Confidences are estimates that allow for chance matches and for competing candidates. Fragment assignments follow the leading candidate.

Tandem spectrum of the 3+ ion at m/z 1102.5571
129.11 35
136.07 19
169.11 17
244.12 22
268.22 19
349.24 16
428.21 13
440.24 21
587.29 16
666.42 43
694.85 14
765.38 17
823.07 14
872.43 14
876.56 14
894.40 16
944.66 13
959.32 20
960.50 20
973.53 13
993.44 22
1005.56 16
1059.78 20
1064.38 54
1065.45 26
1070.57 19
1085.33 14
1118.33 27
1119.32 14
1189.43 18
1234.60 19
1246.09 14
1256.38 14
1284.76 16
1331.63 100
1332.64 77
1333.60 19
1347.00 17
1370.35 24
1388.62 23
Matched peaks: [(349.24, "y3"), (765.38, "y7"), (894.40, "y8"), (993.44, "y9"), (1064.38, "y10"), (1234.60, "y12"), (1331.63, "y13"), (666.42, "y13 2+"), (959.32, "y18 2+"), (1118.33, "b10"), (1189.43, "b11"), (1388.62, "b13"), (694.85, "b13 2+"), (244.12, "y2-H2O or b4 2+"), (1065.45, "y10 iso1"), (1119.32, "b10 iso1"), (1332.64, "y13 iso1")]
Proposed sequence: LEDKVSGELFAQAPVDQFPGIAVETVTDSSR [about even, 45%]; alternatively LEDKVSGELFAQAPVDQFPGLAVETVTDSSR [about even, 45%]
Leucine and isoleucine cannot be told apart here.

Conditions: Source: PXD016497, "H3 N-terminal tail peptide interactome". This sample is of Xenopus laevis origin. The study asks why the histone variant H3.3, and in particular its serine 31, is required for Xenopus gastrulation. Biotinylated H3.3 N-terminal tail peptides (wild type, S31A, phospho-mimic S31D) were used as baits in pull-downs from interphase or mitotic Xenopus egg extracts to identify proteins attracted or repelled by the S31 change. Sample conditions: material: egg extract; extract: biotinylated H3.3 N-terminal tail peptide pull-down, streptavidin beads. Peptides were generated by digestion with trypsin. Instrument = Orbitrap Fusion; fragmentation = HCD. Fragment tolerance: 0.5 m/z.